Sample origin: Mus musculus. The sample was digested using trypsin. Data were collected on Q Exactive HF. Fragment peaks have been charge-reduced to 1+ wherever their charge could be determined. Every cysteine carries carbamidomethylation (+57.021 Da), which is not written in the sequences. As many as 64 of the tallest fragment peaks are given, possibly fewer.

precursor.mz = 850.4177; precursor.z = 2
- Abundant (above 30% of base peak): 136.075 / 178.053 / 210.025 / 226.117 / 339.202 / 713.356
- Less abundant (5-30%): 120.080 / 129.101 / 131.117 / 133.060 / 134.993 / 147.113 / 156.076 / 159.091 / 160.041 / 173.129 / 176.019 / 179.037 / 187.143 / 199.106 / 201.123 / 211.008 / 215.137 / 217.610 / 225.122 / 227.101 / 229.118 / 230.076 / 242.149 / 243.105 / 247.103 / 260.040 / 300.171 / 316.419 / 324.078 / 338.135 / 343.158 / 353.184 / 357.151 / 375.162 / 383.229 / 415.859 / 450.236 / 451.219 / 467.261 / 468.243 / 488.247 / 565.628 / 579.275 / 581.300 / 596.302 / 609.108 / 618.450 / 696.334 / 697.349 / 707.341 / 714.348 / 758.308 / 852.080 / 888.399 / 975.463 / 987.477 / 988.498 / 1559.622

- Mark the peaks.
  133.06 (y1); 247.10 (y2); 375.16 (y3); 488.25 (y4); 713.36 (y6); 227.10 (b2); 888.40 (b7); 987.48 (b8); 230.08 (y2-17); 357.15 (y3-18); 696.33 (y6-17); 338.14 (b3-18); 451.22 (b4-18); 579.28 (b5-18); 707.34 (b6-18); 199.11 (a2); 339.20 (PQL internal); 467.26 (PQLQ internal); 468.24 (PELQ internal); 581.30 (PQLQN internal); 596.30 (PELQQ internal); 136.08 (imm Y)

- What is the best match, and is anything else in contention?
  EPELQQYVPQLQNN (almost certain, 99%)

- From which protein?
  Eukaryotic translation initiation factor 3 subunit A (Eif3a, P23116), residues 421 to 434.

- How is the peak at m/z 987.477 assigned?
  m/z: 987.477 | Ion: b8 | Description: the first 8 residues (EPELQQYV), charge 1+